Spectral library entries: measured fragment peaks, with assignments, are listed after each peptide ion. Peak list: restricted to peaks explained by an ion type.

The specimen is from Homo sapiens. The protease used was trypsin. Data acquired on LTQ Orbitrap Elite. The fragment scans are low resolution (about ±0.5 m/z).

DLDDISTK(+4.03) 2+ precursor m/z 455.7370
151.07 6 y1
201.07 32 a2
229.04 24 b2
234.09 6 y2-H2O
339.23 7 y3
344.18 4 b3
446.51 82 parent-H2O++
682.40 100 y6
683.36 8 y6 isotope
Assignment confidence: secure, 98%

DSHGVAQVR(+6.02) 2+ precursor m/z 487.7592
181.06 2 y1
280.18 2 y2
322.07 8 b3-H2O
340.09 7 b3
386.88 100 y7++
397.10 7 b4
430.51 36 y8++
478.99 82 parent-H2O++
567.29 3 b6
578.37 10 y5
579.37 3 y5 isotope
635.42 46 y6
636.44 11 y6 isotope
695.34 2 b7
Assignment confidence: secure, 99%

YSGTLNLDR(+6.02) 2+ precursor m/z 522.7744
181.03 5 y1
223.01 11 a2
250.99 16 b2
290.03 3 b3-H2O
296.09 6 y2
409.16 15 y3 or b4
504.23 15 b5-H2O
513.75 100 parent-H2O++
636.38 22 y5
637.38 5 y5 isotope
737.37 6 y6
794.43 51 y7
795.44 13 y7 isotope
863.51 2 y8-H2O
881.41 12 y8
882.42 3 y8 isotope
Assignment confidence: secure, 99%

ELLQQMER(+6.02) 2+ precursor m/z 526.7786
181.12 15 y1
215.07 9 a2
310.12 36 y2
338.19 26 b3-H2O
349.11 26 y5++
405.66 53 y6++
441.20 37 y3
466.20 29 b4-H2O
517.80 70 parent-H2O++
569.29 99 y4
570.25 10 y4 isotope
594.29 25 b5-H2O
680.29 14 y5-NH3
697.38 100 y5
698.21 12 y5 isotope
725.36 19 b6-H2O
810.44 25 y6
854.44 9 b7-H2O
Assignment confidence: secure, 99%

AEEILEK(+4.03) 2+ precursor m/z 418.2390
150.99 2 y1
173.02 19 a2
201.02 36 b2
262.10 3 y2-H2O
280.17 7 y2
330.08 8 b3
393.25 10 y3
409.21 31 parent-H2O++
506.33 13 y4
556.29 4 b5
617.37 6 y5-H2O
635.39 100 y5
636.30 9 y5 isotope
685.31 5 b6
764.46 6 y6
Assignment confidence: secure, 99%

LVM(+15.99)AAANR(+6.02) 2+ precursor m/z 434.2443
181.04 4 y1
185.13 14 a2
213.07 13 b2
295.17 4 y2
328.14 31 y6++
360.12 15 b3
425.02 100 parent-H2O++
508.21 29 y5
655.28 53 y6
Assignment confidence: secure, 98%